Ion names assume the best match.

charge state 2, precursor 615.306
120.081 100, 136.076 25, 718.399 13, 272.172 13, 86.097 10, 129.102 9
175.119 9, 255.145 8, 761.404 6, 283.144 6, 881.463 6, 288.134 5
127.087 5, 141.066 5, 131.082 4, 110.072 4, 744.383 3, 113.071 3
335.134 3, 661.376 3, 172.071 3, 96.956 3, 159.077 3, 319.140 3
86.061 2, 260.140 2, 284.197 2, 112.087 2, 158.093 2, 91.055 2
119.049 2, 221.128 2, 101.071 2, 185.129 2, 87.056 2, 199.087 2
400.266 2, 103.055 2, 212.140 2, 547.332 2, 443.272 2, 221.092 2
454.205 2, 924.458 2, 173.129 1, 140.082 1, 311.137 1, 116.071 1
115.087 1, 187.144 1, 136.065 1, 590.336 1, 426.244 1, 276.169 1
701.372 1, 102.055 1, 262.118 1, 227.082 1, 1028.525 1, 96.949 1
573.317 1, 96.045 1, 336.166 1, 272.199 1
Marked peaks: none
Candidate sequences: no confident match

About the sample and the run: Enzyme used for proteolysis: trypsin. The fragmentation method was HCD.